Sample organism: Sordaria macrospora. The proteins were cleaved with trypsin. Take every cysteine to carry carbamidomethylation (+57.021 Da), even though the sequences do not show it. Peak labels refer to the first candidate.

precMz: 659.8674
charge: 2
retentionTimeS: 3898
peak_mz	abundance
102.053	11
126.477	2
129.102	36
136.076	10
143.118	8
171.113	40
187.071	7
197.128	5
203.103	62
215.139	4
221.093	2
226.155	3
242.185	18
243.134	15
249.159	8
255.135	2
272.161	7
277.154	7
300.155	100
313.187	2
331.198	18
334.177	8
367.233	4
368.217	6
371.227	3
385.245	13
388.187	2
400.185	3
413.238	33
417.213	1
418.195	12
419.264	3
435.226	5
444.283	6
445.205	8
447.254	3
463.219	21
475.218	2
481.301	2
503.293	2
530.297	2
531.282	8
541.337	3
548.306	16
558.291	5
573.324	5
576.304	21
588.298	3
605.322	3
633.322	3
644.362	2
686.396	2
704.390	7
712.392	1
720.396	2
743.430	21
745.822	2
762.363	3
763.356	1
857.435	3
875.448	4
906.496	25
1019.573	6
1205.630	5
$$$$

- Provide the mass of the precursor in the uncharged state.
  Evaluating 2 × (m/z − 1.00728) gives 1317.720 Da.

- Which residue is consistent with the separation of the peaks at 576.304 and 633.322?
  The two peaks differ by 57.018; this matches glycine (G), residue mass 57.021.

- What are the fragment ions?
  y2 at 203.103, y3 at 331.198, y4 at 444.283, y5 at 573.324, y6 at 686.396, y7 at 743.430, y8 at 906.496, y9 at 1019.573, y11 at 1205.630, b2 at 171.113, b3 at 300.155, b4 at 413.238, b5 at 576.304, b6 at 633.322, b8 at 875.448, y3-H2O at 313.187, b5-H2O at 558.291, b8-H2O at 857.435, a2 at 143.118, a3 at 272.161, a4 at 385.245, a5 at 548.306, int. GE at 187.071, int. EL-CO at 215.139, int. YG at 221.093, int. KP at 226.155, int. LK at 242.185, int. EL at 243.134, int. LY-CO at 249.159, int. LY at 277.154, int. LYG at 334.177, int. ELK at 371.227, int. GELY at 463.219, Y immonium at 136.076

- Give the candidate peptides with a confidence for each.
  LGELYGLELKPS
Assignment confidence: near certain, 99%

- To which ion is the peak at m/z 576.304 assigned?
  The signal at m/z 576.304 corresponds to b5, namely the first 5 residues (LGELY), charge 1+.

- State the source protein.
  Uncharacterized protein (SMACR_01839, A0A8S9A0M4), residues 118 to 129.

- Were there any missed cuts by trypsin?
  None were missed.